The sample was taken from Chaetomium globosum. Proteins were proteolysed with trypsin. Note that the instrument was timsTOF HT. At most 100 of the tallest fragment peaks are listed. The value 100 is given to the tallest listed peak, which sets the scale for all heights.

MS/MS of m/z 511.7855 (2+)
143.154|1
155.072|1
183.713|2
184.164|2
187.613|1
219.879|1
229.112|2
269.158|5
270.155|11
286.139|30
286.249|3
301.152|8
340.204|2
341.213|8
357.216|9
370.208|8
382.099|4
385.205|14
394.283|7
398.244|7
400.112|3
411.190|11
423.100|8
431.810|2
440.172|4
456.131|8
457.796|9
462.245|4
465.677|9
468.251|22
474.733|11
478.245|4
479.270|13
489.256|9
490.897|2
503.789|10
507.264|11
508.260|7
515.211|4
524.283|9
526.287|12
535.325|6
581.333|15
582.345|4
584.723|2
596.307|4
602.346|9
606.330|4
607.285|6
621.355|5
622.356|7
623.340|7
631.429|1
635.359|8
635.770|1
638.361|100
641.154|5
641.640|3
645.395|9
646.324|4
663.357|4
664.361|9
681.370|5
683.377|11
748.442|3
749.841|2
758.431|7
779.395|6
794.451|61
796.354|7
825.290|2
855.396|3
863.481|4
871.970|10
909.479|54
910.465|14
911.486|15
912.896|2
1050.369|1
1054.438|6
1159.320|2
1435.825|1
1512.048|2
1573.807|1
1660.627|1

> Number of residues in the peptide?
It has 10 residues.

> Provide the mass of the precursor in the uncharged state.
A neutral mass of 1021.556 Da follows from (m/z − 1.00728) × 2.

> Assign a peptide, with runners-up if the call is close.
IDGVGLQAHL, almost certain, 99%

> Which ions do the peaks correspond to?
y(2) (269.158) | y(3) (340.204) | y(4) (468.251) | y(5) (581.333) | y(6) (638.361) | y(8) (794.451) | y(9) (909.479) | b(3) (286.139) | b(4) (385.205) | b(7) (683.377) | internal-GLQA (370.208)

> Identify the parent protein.
Beta-xylanase (CHGG_03680, Q2H7X4), residues 183 to 192.